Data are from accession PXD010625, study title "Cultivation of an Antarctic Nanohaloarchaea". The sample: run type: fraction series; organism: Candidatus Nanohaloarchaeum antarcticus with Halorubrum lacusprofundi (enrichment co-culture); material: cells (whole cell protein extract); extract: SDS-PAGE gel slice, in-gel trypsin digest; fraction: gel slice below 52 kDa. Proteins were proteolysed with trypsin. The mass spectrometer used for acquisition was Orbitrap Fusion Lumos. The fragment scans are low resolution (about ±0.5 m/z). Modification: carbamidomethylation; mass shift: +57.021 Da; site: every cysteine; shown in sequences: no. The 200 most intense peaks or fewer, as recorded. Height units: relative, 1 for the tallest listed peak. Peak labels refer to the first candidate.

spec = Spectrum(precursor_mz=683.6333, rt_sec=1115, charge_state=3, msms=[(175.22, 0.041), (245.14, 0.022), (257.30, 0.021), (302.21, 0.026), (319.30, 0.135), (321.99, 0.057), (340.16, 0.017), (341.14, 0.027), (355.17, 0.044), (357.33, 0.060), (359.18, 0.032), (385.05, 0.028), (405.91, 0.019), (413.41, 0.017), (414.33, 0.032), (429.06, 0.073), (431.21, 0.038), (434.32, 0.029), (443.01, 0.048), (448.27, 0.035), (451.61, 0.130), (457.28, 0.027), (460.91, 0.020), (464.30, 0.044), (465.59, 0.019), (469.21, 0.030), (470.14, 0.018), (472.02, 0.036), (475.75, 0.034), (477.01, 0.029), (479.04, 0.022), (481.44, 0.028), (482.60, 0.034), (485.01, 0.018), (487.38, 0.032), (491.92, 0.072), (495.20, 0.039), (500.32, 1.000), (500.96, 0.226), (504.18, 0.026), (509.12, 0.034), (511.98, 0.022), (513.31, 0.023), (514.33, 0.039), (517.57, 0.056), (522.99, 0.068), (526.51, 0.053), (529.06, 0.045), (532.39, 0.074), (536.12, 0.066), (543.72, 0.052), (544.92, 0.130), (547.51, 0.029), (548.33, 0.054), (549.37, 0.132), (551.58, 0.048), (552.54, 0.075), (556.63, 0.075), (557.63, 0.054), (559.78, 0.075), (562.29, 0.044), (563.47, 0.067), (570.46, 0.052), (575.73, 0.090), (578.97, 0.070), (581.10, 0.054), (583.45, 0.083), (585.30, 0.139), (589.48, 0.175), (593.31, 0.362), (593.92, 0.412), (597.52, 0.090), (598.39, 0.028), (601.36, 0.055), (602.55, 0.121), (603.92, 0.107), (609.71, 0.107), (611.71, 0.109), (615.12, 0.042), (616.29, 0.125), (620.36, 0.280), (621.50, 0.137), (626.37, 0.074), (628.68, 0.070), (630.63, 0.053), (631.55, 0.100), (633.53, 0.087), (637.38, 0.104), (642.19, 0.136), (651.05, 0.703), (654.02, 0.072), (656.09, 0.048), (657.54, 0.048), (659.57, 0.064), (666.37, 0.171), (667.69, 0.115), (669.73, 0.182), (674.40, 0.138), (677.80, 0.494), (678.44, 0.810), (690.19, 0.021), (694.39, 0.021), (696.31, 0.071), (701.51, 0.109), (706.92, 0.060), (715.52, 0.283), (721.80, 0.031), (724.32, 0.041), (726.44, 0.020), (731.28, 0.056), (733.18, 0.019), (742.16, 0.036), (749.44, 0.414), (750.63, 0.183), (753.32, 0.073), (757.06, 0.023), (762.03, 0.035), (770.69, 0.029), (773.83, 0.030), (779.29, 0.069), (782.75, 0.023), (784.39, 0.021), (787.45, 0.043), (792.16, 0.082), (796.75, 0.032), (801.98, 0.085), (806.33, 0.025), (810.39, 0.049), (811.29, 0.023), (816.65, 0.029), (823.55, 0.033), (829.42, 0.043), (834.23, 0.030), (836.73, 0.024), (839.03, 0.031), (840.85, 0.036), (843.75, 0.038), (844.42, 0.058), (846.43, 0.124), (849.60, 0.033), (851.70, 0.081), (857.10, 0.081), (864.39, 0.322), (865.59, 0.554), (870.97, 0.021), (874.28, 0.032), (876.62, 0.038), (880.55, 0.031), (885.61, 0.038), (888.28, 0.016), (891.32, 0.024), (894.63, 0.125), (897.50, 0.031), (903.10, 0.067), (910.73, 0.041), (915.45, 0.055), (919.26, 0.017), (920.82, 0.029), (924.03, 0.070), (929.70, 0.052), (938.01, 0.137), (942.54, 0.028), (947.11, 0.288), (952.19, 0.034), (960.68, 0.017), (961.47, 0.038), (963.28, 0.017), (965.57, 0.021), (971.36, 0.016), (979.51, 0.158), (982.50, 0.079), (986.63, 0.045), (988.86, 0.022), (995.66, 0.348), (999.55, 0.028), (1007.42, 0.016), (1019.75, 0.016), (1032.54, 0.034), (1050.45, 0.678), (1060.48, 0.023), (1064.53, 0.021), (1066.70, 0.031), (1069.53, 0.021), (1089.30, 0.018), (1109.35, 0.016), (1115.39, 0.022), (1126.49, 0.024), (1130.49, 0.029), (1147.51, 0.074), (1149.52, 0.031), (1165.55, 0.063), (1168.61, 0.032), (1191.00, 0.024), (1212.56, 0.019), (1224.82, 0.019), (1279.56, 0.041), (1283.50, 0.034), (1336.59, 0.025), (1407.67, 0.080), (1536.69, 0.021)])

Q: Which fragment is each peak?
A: 175.22 [y1] | 319.30 [y3] | 448.27 [y4] | 549.37 [y5] | 620.36 [y6] | 749.44 [y7] | 864.39 [y8] | 979.51 [y9] | 1050.45 [y10] | 1165.55 [y11] | 583.45 [y11++] | 611.71 [y12++] | 1279.56 [y13] | 1336.59 [y14] | 1407.67 [y15] | 1536.69 [y16] | 947.11 [y19++] | 513.31 [b4] | 999.55 [b10] | 500.32 [b10++] | 593.31 [b12++] | 651.05 [b13++] | 715.52 [b14++] | 865.59 [b17++] | 894.63 [b18++] | 846.43 [y8-H2O] | 961.47 [y9-H2O] | 857.10 [b17-H2O++] | 938.01 [b19++ or y19-H2O++] | 677.80 [parent-H2O+++] | 621.50 [y6 M+1] | 750.63 [y7 M+1]

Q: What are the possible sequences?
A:
1) RAEREAGGGDADDEATEGSR (0.99)

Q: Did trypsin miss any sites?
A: 2 (after R1 and R4).

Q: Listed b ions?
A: b4, b10, b12, b13, b14, b17 and b18.